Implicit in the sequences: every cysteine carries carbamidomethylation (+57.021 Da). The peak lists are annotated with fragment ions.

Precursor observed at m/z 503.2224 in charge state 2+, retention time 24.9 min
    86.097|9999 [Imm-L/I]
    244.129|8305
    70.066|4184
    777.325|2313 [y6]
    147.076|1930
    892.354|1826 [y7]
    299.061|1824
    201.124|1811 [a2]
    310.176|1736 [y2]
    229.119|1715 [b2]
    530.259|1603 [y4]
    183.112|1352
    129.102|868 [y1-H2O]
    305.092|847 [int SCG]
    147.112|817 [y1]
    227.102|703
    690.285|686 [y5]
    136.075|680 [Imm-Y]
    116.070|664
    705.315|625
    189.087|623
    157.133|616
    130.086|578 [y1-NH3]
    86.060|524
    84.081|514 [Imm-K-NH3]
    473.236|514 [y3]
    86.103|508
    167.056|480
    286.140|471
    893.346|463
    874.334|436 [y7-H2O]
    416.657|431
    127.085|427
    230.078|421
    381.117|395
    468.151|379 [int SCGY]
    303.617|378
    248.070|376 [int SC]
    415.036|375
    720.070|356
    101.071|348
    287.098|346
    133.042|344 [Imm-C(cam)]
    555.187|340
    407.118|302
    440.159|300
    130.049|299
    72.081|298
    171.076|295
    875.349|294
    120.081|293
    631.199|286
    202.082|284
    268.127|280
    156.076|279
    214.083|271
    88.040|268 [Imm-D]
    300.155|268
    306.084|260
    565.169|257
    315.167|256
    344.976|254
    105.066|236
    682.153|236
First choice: LDSCGYYK - 0.99
Precursor mass error: +2.9 ppm; Matched intensity: 47%; Backbone bonds with an ion: 7 of 7; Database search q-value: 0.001; Protein match: Uncharacterized protein (DDB_G0288931, Q54I85); Position in protein: 86-93; Taxon: Dictyostelium discoideum; Observed mass: 1004.430 Da; Order taken from the database: none

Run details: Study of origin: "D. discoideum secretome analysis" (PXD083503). In terms of species, the sample is from Dictyostelium discoideum. The study asks which proteins starved Dictyostelium discoideum amoebae secrete, to list candidate bacteriolytic effectors acting against Pseudomonas aeruginosa. Secreted proteins from a cell-free supernatant of starved cells were identified by LC-MS/MS in a single run. Sample conditions: material: culture supernatant (secretome); treatment: starvation; time: 6 h; medium: phosphate buffer-sorbitol with 100 µM CaCl2. Proteolytic enzyme: trypsin. Spectra were acquired on Q Exactive.